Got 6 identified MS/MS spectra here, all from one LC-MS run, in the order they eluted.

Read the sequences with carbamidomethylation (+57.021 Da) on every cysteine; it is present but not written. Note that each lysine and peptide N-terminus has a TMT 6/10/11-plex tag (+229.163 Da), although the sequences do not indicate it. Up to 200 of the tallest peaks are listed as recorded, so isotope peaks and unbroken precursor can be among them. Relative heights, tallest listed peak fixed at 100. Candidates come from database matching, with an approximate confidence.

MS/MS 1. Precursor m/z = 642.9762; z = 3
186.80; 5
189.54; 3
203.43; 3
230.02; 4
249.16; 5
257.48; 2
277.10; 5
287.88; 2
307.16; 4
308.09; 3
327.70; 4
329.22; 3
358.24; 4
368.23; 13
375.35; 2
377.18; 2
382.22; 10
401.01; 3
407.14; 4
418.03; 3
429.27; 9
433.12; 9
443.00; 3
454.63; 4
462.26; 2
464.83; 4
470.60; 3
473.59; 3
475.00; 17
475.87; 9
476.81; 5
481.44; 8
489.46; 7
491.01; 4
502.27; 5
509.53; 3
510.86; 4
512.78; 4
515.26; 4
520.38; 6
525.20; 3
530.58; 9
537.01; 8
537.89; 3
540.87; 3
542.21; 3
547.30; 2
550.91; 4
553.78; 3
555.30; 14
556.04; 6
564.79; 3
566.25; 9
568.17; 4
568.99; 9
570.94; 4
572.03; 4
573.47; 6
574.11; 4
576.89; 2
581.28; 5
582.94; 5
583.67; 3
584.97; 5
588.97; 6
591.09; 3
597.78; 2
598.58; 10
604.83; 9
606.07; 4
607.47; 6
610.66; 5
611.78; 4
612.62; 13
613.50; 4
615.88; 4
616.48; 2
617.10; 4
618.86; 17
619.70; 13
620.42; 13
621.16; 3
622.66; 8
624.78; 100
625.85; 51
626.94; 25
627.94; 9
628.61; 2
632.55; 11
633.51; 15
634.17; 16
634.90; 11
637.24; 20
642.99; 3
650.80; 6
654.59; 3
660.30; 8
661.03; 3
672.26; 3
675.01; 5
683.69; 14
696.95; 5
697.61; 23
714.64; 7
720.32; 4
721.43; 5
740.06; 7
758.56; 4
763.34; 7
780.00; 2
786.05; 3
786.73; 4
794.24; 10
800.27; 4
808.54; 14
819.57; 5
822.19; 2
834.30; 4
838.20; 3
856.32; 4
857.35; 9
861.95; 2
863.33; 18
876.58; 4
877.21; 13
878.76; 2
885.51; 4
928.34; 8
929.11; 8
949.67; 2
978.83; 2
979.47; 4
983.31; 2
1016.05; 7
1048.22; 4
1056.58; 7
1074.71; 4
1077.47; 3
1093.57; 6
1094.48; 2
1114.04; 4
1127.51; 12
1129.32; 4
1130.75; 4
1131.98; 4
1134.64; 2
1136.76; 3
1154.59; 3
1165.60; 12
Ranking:
* VCHHADCQQLHHR: secure
Peak assignments:
- b(1), 329.22
- b(4)^2, 382.22
- b(7)^2, 555.30
- precursor-18^3, 637.24
- b(9)^2, 683.69
- b(4), 763.34
- b(11)^2, 808.54
- b(12)^2, 877.21
- y(8), 1093.57
- y(8) 13C, 1094.48

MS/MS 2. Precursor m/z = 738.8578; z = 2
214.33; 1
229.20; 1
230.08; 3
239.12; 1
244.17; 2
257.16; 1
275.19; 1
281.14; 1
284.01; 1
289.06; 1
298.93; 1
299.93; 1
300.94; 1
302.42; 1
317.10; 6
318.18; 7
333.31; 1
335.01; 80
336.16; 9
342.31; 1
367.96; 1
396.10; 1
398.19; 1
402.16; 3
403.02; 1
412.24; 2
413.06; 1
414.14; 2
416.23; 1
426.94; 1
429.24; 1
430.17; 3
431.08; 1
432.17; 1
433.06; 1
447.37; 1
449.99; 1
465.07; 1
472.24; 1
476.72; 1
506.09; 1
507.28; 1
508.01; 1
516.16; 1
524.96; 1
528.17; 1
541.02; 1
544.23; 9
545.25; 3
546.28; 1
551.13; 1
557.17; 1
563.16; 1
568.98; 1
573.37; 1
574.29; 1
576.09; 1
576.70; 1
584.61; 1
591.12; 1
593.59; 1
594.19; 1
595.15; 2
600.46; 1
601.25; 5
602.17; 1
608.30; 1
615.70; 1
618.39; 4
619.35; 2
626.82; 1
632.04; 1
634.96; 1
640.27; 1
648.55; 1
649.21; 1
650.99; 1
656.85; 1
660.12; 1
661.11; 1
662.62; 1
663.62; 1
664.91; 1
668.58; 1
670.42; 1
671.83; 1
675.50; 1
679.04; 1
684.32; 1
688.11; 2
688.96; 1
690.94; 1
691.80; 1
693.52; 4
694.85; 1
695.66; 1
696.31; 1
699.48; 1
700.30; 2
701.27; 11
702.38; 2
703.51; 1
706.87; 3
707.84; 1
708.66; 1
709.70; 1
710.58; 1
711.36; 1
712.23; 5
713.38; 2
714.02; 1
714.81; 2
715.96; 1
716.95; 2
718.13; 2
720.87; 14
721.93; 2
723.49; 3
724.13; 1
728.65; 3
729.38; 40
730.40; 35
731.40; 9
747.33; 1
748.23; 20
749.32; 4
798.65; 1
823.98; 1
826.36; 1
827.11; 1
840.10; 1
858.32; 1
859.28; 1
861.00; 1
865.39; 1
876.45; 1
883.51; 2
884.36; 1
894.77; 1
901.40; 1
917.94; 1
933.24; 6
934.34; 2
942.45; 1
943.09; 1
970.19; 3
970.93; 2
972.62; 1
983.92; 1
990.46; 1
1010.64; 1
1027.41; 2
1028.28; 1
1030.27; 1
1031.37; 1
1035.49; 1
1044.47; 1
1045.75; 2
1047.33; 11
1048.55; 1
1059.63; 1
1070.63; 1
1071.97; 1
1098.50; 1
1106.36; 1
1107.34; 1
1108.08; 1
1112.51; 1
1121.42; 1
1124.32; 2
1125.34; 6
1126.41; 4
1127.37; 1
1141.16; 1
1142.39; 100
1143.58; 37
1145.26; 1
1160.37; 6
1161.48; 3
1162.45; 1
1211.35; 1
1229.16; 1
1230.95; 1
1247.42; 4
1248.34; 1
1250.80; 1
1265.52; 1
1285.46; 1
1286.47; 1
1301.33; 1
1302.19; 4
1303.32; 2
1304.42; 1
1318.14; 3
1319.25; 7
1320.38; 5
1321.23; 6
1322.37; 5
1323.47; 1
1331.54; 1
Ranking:
* SLNGQPGSGDCR: secure
Peak assignments:
- y(2), 335.01
- a(2), 402.16
- b(2), 430.17
- b(2) 13C, 431.08
- b(3), 544.23
- b(3) 13C, 545.25
- b(4), 601.25
- b(4) 13C, 602.17
- a(5), 701.27
- b(5)-17, 712.23
- b(5)-17 13C, 713.38
- b(5), 729.38
- y(7), 748.23
- y(7) 13C, 749.32
- b(7), 883.51
- b(7) 13C, 884.36
- y(9), 933.24
- y(9) 13C, 934.34
- b(9), 1027.41
- b(9) 13C, 1028.28
- y(10), 1047.33
- b(10), 1142.39
- b(10) 13C, 1143.58
- y(11), 1160.37
- y(11) 13C, 1161.48

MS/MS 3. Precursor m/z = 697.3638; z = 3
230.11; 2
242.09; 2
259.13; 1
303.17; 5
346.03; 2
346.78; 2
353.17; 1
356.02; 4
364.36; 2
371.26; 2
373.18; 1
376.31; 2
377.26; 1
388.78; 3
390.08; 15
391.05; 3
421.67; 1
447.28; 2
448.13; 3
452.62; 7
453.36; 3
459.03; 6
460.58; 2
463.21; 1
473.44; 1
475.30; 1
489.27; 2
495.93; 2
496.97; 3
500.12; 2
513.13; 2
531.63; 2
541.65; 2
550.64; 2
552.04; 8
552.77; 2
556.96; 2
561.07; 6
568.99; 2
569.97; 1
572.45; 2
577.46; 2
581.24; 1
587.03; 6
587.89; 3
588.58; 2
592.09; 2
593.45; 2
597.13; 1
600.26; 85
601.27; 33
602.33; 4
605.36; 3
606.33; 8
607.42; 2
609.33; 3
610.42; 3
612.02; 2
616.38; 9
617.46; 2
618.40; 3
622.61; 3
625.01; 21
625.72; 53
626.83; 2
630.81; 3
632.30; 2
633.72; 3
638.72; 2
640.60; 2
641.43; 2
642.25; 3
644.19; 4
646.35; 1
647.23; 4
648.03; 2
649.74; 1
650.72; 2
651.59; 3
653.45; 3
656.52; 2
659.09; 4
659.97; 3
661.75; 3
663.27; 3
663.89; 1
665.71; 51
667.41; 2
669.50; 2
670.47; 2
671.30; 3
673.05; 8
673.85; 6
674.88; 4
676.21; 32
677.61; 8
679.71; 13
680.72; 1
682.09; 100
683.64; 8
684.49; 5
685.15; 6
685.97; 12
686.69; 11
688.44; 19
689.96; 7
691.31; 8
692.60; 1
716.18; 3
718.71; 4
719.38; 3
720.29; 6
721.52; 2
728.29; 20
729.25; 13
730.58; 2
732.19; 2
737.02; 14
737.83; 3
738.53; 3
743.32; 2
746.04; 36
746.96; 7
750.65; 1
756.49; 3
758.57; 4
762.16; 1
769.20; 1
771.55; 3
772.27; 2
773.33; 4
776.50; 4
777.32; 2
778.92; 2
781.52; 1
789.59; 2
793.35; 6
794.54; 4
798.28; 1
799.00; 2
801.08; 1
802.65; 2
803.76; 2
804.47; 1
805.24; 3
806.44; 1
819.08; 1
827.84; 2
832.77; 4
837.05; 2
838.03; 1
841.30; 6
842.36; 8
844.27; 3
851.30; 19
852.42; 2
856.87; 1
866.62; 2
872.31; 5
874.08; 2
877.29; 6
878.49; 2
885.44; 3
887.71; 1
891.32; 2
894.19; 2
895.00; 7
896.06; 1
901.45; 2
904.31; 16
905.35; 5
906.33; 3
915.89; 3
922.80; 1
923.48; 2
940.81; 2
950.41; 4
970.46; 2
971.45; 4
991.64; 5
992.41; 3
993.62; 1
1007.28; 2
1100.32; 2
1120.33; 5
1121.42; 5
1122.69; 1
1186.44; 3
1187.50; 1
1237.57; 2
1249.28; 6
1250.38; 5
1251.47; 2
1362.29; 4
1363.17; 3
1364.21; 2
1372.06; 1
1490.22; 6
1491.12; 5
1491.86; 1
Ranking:
* TGAM[+15.9949]LGQSEELQPLSQR: secure
Peak assignments:
- y(3), 390.08
- y(3) 13C, 391.05
- y(5), 600.26
- y(5) 13C, 601.27
- b(10)-18^2, 616.38
- b(10)^2, 625.72
- b(11)^2, 682.09
- y(12)^2, 685.97
- b(5), 719.38
- y(6), 728.29
- y(6) 13C, 729.25
- b(12)-18^2, 737.02
- b(12)^2, 746.04
- y(7), 841.30
- b(14)^2, 851.30
- b(7), 904.31
- b(7) 13C, 905.35
- y(8), 970.46
- y(10), 1186.44
- y(10) 13C, 1187.50

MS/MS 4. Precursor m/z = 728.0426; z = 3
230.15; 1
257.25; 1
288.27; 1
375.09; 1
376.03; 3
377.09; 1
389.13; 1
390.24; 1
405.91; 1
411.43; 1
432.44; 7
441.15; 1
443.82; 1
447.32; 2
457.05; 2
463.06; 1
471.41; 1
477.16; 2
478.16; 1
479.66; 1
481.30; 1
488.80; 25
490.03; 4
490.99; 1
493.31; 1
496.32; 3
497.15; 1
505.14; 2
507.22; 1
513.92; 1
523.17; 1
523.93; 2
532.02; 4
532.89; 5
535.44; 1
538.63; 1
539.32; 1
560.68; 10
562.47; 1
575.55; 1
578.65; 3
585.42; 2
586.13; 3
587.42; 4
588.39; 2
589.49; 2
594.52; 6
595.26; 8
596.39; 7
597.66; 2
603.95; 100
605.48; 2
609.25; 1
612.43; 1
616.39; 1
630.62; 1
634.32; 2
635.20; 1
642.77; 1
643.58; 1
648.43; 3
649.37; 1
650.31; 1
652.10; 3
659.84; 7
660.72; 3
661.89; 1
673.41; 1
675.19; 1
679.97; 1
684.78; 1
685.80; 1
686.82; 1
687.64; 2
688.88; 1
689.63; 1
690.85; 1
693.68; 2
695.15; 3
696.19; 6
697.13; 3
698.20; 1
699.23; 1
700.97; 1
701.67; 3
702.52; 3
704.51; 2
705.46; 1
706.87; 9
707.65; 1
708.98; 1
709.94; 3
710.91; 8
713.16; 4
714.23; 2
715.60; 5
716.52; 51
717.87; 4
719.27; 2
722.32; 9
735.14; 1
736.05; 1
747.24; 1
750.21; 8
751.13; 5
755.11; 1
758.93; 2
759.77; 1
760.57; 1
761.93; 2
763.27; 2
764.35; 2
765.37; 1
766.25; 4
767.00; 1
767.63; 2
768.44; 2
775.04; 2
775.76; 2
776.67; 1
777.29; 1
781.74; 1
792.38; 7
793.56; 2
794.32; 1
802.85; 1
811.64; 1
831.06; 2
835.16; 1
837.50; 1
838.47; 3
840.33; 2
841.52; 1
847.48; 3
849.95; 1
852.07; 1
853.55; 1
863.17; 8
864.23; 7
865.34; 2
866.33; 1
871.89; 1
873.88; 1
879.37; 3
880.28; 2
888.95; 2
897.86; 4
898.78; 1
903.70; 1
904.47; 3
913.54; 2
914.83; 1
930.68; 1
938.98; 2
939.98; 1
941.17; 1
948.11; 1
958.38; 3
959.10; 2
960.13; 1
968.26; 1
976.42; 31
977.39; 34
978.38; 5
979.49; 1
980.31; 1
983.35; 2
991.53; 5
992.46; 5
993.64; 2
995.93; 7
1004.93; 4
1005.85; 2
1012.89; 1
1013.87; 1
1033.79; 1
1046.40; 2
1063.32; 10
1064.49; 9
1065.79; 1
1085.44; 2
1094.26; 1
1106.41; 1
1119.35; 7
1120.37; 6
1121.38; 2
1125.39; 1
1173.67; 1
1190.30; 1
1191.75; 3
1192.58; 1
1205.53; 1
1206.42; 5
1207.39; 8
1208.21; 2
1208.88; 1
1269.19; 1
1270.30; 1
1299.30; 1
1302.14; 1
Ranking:
* CNVFLQQSPSGSSATTLR: secure
Peak assignments:
- y(10)^2, 488.80
- b(3)-17, 586.13
- b(8)^2, 603.95
- y(14)^2, 716.52
- b(4), 750.21
- b(4) 13C, 751.13
- y(8), 792.38
- y(8) 13C, 793.56
- b(5), 863.17
- y(9), 879.37
- y(9) 13C, 880.28
- y(10), 976.42
- b(6), 991.53
- y(11), 1063.32
- y(11) 13C, 1064.49
- b(7), 1119.35
- b(7) 13C, 1120.37
- b(8), 1206.42

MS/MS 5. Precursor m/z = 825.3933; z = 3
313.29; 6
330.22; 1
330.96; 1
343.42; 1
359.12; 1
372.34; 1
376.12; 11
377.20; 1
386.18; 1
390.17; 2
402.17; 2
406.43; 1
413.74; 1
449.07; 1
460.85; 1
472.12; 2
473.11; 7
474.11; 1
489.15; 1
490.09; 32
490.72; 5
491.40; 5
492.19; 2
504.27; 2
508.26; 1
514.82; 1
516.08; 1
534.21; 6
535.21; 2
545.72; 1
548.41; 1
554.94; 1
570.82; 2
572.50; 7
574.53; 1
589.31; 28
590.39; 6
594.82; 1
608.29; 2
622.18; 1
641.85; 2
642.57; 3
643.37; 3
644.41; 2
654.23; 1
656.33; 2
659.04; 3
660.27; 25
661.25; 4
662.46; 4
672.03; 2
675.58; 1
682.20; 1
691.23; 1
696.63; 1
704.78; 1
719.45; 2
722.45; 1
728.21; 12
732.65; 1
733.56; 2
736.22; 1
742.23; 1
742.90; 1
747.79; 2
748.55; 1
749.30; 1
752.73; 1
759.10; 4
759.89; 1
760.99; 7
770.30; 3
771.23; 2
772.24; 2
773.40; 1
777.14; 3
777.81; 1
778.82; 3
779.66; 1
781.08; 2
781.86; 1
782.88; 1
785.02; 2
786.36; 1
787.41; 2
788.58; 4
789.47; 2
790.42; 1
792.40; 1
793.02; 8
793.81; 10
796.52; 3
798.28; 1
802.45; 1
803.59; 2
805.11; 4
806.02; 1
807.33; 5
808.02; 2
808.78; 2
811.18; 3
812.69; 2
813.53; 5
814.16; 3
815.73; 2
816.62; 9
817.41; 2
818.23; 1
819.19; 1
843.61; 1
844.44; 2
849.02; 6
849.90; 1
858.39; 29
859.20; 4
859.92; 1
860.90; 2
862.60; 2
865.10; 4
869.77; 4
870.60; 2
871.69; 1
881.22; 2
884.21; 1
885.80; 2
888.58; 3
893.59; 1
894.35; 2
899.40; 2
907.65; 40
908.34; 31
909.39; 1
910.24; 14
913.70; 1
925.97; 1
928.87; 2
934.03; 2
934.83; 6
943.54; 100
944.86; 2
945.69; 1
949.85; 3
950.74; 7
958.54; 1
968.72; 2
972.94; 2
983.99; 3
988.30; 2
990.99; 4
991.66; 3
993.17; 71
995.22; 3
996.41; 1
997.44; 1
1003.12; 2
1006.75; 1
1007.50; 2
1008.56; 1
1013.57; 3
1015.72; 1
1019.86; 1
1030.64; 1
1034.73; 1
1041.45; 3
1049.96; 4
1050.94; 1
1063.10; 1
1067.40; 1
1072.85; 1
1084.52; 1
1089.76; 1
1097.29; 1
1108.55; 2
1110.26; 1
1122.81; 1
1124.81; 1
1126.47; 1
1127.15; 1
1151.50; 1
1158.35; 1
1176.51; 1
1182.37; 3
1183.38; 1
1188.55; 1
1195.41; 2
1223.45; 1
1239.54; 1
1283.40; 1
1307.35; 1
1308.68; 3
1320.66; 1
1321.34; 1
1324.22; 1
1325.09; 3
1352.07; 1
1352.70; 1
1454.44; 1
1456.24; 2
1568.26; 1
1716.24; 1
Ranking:
* CGSPSDSSTSEMMEVAVNK: secure
Peak assignments:
- y(1), 376.12
- y(1) 13C, 377.20
- y(2), 490.09
- b(3), 534.21
- b(3) 13C, 535.21
- y(3), 589.31
- y(3) 13C, 590.39
- y(4), 660.27
- y(4) 13C, 661.25
- b(12)^2, 728.21
- b(13)^2, 793.81
- b(14)^2, 858.39
- y(6), 888.58
- b(15)^2, 907.65
- b(16)^2, 943.54
- b(17)^2, 993.17
- b(18)^2, 1049.96

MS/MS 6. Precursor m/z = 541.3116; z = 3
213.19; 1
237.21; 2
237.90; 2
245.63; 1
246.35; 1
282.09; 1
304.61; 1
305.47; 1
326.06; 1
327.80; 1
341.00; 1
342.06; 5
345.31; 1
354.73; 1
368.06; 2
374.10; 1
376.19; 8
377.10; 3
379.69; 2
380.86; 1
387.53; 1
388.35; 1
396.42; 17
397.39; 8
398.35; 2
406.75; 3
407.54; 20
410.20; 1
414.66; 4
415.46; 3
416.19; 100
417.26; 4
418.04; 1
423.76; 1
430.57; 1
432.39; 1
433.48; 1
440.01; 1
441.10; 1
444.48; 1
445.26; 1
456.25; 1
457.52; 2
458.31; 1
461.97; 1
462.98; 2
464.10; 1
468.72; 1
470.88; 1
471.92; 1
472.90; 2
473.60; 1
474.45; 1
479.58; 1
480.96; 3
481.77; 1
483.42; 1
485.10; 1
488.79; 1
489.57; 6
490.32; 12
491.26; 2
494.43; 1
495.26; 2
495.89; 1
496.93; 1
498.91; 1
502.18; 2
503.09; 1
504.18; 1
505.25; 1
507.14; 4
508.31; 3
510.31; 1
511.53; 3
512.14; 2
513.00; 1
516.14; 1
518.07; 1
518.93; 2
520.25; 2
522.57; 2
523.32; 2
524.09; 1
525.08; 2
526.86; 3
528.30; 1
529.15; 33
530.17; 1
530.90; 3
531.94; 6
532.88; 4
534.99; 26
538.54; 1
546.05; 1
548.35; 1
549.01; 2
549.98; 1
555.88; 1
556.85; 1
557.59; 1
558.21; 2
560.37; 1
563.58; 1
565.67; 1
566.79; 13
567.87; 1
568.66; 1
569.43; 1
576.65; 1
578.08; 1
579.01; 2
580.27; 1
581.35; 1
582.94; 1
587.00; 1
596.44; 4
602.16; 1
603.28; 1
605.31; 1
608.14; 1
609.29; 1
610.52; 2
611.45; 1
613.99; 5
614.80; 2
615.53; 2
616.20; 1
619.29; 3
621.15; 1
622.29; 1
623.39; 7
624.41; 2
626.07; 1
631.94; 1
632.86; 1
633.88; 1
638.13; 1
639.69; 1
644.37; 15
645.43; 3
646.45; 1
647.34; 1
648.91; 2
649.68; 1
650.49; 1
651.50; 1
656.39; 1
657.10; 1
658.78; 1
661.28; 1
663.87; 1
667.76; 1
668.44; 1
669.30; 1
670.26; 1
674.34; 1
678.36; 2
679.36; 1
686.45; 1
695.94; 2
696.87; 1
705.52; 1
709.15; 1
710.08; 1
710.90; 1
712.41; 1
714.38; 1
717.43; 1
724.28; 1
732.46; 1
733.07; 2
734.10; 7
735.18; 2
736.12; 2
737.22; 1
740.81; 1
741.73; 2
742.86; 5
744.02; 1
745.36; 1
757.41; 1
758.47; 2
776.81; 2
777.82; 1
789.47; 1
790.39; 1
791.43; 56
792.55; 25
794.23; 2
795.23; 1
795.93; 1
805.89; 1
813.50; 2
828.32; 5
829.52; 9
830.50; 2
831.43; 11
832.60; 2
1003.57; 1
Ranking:
* SITLFPDENK: secure
Peak assignments:
- y(1), 376.19
- b(5)^2, 396.42
- y(5)-18^2 or y(5)-17^2, 407.54
- y(5)^2, 416.19
- y(2), 490.32
- y(2) 13C, 491.26
- b(8)^2, 566.79
- y(3), 619.29
- b(4), 644.37
- b(4) 13C, 645.43
- b(5), 791.43
- b(5) 13C, 792.55
- y(5), 831.43
- y(5) 13C, 832.60

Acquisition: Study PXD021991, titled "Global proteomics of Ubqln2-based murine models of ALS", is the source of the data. Species listed for the study: Homo sapiens and Mus musculus. The sample: material: hippocampus; tmt channels: Ubqln2 knockout and wild type littermates mixed; method: TMT10-plex SPS-MS3, Orbitrap Fusion; fraction: 11. Digestion was done with trypsin. Peptides were fragmented with CID. Expect fragment mass errors of up to 0.5 m/z.